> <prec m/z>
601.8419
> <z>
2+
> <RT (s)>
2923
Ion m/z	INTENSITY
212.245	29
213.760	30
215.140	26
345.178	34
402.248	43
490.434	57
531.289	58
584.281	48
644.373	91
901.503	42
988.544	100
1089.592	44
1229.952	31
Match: LTSGK[+72.0211]LENLR (90%)
Chemical formula: C51H91N15O18 | Error: +2.2 ppm | Matched intensity: 69% | Bond coverage: 6 of 9 | Stretches of unproven order: G4-K5, N8-R10
Peak identities: 988.544 y8; 644.373 y5; 531.289 y4; 1089.592 y9; 402.248 y3; 901.503 y7; 345.178 SGK[+72.0211] internal; 215.140 b2

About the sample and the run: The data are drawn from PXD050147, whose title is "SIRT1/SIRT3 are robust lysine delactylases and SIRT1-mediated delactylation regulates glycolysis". Taxonomy: Homo sapiens. The study asks whether the sirtuins SIRT1 and SIRT3 remove lysine lactylation (Kla) and which proteins they target. Proteins from wild-type, SIRT1 knockout and SIRT3 knockout HepG2 cells were digested, and lactylated or acetylated peptides were enriched with pan-specific antibodies and quantified. Experimental condition: strain: HepG2; material: cells; health: hepatoblastoma; genotype: wild type; extract: lysine lactylation peptide enrichment (pan anti-Kla). The proteins underwent trypsin digestion. Measured on Q Exactive HF (HCD).